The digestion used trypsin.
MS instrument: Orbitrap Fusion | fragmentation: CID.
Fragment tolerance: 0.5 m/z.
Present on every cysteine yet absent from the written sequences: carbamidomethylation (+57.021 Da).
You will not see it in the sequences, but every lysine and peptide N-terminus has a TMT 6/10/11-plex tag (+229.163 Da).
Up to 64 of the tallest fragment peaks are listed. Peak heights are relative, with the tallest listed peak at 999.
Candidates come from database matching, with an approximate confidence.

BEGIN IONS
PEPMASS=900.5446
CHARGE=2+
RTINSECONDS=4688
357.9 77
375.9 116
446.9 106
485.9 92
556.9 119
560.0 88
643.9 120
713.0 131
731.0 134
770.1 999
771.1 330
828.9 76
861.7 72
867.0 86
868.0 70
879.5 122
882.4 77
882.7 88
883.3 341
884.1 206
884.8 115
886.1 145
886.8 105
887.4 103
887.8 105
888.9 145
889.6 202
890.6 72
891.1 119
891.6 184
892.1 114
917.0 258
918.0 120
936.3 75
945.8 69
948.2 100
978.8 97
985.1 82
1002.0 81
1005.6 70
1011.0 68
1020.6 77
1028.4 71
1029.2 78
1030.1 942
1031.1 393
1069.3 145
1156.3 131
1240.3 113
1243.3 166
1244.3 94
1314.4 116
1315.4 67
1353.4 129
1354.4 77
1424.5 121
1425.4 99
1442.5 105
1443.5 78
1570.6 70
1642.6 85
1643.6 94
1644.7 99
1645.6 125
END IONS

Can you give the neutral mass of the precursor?
Take the m/z, subtract 1.00728, multiply what remains by 2, and you get 1799.075 Da.

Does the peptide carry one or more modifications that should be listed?
None.

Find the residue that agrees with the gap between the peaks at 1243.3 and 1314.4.
Subtraction gives 71.1, which matches the residue mass of alanine (A) (71.0).

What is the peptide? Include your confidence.
QQASSWLPLLAK (very strong)

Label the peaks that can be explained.
y1 375.9; y2 446.9; b2 485.9; b3 556.9; y3 560.0; b4 643.9; b5-H2O 713.0; b5 731.0; y5 770.1; y5 isotope 771.1; y6 883.3; y6 isotope 884.1; p-H2O²⁺ 891.1; b7 1030.1; b7 isotope 1031.1; y7 1069.3; y8 1156.3; b9 1240.3; y9 1243.3; y9 isotope 1244.3; y10 1314.4; y10 isotope 1315.4; b10 1353.4; b10 isotope 1354.4; b11 or y11-H2O 1424.5; y11 1442.5; y11 isotope 1443.5

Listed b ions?
b2, b3, b4, b5, b7, b9 and b10.

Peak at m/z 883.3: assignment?
The m/z 883.3 peak is y6, meaning the last 6 residues (LPLLAK), charge 1+.